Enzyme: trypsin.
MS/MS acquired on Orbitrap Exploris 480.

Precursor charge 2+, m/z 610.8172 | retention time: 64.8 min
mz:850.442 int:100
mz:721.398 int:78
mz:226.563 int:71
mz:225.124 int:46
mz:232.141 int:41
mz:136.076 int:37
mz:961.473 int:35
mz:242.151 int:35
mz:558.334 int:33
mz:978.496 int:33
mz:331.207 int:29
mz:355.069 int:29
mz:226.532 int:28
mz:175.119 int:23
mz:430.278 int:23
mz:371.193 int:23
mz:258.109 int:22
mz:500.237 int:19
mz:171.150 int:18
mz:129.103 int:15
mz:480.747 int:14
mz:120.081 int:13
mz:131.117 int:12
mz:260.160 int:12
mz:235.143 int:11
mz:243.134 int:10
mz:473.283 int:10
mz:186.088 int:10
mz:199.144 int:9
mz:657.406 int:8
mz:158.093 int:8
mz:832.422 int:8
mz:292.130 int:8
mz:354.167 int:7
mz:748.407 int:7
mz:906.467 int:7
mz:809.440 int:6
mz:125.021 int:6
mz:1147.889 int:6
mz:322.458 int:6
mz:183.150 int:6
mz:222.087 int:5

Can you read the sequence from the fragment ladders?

The neutral mass calculated from the precursor m/z 610.8172 and charge 2+ is 1219.620 Da.

y ions, from the C-terminus, starting at water plus a proton (19.018):
y1 175.119: +156.101 = R
y2 232.141: +57.022 = G
y3 331.207: +99.066 = V
y4 430.278: +99.071 = V
y5 558.334: +128.056 = Q
y6 721.398: +163.064 = Y
y7 850.442: +129.044 = E
y8 978.496: +128.054 = Q
MH+ exceeds the last y ion by 242.13, corresponding to possibly E + L/I, or K + N

We read the b series from the N-terminus, starting from a proton (1.007):
b2 243.134: +242.127 = possibly E + L/I, or K + N
b3 371.193: +128.059 = Q
b4 500.237: +129.044 = E

That gives (242.127 Da)QEYQVVGR; these steps do not settle the rest.

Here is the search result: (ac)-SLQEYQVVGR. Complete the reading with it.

The gap of 242.127 is (ac)-SL, calculated 242.127.
Calculated mass 1219.620 Da; observed 1219.620 Da.

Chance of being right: 0.99
Ions assigned:
850.442,y7
721.398,y6
225.124,b2-H2O
232.141,y2
136.076,Y immonium
961.473,y8-NH3
242.151,internal LQ
558.334,y5
978.496,y8
331.207,y3
175.119,y1
430.278,y4
371.193,b3
258.109,internal QE
500.237,b4
171.150,internal VV-CO
480.747,y8-H2O 2+
243.134,b2
199.144,internal VV
158.093,y1-NH3
832.422,y7-H2O
292.130,internal YQ
354.167,b3-NH3